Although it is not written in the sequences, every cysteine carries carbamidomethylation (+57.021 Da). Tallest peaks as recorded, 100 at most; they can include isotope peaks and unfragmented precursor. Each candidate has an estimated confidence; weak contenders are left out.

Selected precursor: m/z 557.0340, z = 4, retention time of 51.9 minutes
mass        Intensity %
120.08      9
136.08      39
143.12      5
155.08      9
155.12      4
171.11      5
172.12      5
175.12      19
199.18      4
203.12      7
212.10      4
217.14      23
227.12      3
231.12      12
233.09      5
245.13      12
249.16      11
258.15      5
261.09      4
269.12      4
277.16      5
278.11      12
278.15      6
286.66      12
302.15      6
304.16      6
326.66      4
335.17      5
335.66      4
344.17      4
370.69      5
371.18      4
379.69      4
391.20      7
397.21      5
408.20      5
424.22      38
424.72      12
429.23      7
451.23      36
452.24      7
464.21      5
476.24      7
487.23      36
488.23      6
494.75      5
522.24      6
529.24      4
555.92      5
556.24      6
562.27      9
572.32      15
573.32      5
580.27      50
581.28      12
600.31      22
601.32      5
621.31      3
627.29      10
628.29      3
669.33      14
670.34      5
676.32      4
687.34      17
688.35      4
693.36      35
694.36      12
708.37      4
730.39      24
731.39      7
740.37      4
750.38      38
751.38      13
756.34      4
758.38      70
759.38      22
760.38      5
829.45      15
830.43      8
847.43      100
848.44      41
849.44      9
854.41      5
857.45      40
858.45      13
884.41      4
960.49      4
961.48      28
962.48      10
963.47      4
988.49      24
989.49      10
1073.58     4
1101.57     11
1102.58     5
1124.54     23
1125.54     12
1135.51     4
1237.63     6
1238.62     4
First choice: SRENLSAVMLYNPGLEFER, secure
Chemical formula: C97H153N27O31S
Matched intensity: 89%
Taxon: Homo sapiens
Measured neutral mass: 2224.107 Da
Order not shown by the fragments: S1-N4
Ions assigned: 120.08 = imm. F | 136.08 = imm. Y | 143.12 = internal-AV-CO | 155.08 = internal-PG | 171.11 = internal-AV | 175.12 = y1 | 203.12 = internal-VM-CO | 212.10 = internal-NP | 217.14 = internal-ML-CO | 227.12 = b2-NH3 | 231.12 = internal-VM | 245.13 = internal-ML | 249.16 = internal-LY-CO | 258.15 = internal-SAV | 269.12 = internal-NPG | 277.16 = internal-LY | 278.11 = internal-YN | 302.15 = internal-AVM | 304.16 = y2 | 335.17 = b6-H2O++ | 335.66 = b6-NH3++ | 370.69 = b7-H2O++ | 371.18 = b7-NH3++ | 379.69 = b7++ | 391.20 = internal-LYN | 397.21 = internal-PGLE | 408.20 = internal-MLY | 424.22 = y7++ | 424.72 = y7++ M+1 | 429.23 = b8++ | 451.23 = y3 | 452.24 = y3 M+1 | 487.23 = b4 | 488.23 = b4 M+1 | 494.75 = b9++ | 522.24 = internal-MLYN | 562.27 = y4-H2O | 572.32 = a5 | 573.32 = a5 M+1 | 580.27 = y4 | 581.28 = y4 M+1 | 600.31 = b5 | 601.32 = b5 M+1 | 669.33 = b6-H2O | 670.34 = b6-H2O M+1 | 687.34 = b6 | 688.35 = b6 M+1 | 693.36 = y5 | 694.36 = y5 M+1 | 730.39 = a7 | 731.39 = a7 M+1 | 740.37 = b7-H2O | 750.38 = y6 | 751.38 = y6 M+1 | 758.38 = b7 | 759.38 = b7 M+1 | 829.45 = a8 | 847.43 = y7 | 848.44 = y7 M+1 | 849.44 = y7 M+2 | 857.45 = b8 | 858.45 = b8 M+1 | 960.49 = a9 | 961.48 = y8 | 962.48 = y8 M+1 | 988.49 = b9 | 989.49 = b9 M+1 | 1073.58 = a10 | 1101.57 = b10 | 1102.58 = b10 M+1 | 1124.54 = y9 | 1125.54 = y9 M+1 | 1237.63 = y10

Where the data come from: Organism(s): Homo sapiens. The proteins underwent trypsin digestion. Which fragmentation method? HCD.